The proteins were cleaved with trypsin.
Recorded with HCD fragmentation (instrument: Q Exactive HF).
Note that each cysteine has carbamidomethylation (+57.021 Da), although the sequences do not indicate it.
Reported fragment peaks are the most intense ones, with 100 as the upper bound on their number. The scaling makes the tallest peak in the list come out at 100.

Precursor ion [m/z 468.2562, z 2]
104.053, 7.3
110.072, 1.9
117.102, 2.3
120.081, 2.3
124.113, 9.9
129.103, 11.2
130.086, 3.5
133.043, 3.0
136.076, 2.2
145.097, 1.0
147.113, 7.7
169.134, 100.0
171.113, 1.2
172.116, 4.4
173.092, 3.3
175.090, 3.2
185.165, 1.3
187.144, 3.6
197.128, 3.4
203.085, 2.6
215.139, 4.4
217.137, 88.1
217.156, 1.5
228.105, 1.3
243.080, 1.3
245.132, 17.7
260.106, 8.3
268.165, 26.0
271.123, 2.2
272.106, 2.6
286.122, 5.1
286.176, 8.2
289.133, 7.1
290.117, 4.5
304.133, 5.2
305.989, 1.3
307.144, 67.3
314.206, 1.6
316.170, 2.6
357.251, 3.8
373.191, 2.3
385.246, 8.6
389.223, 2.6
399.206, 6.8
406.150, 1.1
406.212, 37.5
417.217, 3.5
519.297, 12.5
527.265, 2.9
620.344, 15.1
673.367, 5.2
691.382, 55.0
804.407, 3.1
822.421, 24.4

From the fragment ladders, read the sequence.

The precursor at m/z 468.2562 with charge 2+ has a neutral mass of 934.498 Da.

y series from the C-terminal end, starting value H2O + H+ (19.018):
y1 147.113: +128.095 = K
y2 307.144: +160.031 = C(+57.02)
y3 406.212: +99.068 = V
y4 519.297: +113.085 = L/I
y5 620.344: +101.047 = T
y6 691.382: +71.038 = A
y7 822.421: +131.039 = M
What is left from the last y ion to MH+: 113.08 = L/I

With a proton (1.007) as the starting point, the b ladder from the N-terminus reads:
b2 245.132: +244.125 = a mass that would fit F + P, or L/I + M
b3 316.170: +71.038 = A
b4 417.217: +101.047 = T

The matched peptide is IMATIVCK, calculated mass 934.498 Da. The steps do not tell L from I, so the letters chosen there are not shown by the ladders.

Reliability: 99%
Annotation:
mz,ion
104.053,imm. M
129.103,y1-H2O
130.086,y1-NH3
133.043,imm. C(cam)
145.097,int. AT-CO
147.113,y1
173.092,int. AT
175.090,int. MA-CO
187.144,int. TI-CO
197.128,int. TI-H2O
203.085,int. MA
215.139,int. TI
217.137,a2
245.132,b2
260.106,int. VC
268.165,int. ATI-H2O
286.122,int. MAT-H2O
286.176,int. ATI
289.133,y2-H2O
290.117,y2-NH3
304.133,int. MAT
307.144,y2
314.206,int. TIV
316.170,b3
373.191,int. IVC
385.246,int. ATIV
389.223,a4
399.206,b4-H2O
406.212,y3
417.217,b4
519.297,y4
620.344,y5
673.367,y6-H2O
691.382,y6
804.407,y7-H2O
822.421,y7